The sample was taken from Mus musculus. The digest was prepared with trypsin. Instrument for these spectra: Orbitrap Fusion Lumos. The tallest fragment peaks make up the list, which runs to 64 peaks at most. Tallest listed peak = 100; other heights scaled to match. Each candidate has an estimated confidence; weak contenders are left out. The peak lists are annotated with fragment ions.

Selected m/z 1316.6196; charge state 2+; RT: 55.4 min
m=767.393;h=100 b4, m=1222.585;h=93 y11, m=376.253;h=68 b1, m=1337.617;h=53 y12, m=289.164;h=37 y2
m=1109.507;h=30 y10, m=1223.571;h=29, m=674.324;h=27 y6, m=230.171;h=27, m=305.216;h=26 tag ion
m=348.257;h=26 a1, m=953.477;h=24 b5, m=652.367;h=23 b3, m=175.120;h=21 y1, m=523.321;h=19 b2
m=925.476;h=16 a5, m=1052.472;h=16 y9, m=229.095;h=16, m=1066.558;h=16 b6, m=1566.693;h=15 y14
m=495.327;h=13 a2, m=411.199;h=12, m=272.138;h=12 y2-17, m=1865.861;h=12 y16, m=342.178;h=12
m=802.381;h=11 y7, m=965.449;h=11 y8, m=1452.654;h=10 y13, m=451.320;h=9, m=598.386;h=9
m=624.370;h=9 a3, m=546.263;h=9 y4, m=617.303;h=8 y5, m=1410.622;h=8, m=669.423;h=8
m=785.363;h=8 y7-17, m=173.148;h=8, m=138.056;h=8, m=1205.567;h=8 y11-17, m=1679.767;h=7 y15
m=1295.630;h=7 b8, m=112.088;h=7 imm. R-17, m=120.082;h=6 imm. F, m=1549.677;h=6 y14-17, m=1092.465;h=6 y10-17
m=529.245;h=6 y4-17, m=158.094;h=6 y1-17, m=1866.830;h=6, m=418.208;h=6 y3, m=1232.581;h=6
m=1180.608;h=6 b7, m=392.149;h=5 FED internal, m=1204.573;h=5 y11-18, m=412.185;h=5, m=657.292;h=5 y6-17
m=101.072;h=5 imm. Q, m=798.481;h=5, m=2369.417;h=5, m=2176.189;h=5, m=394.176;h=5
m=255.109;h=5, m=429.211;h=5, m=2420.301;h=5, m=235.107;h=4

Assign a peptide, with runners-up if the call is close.
[+304.2071]-AFEDWLNDDLGSYQGAQENR, probability 0.99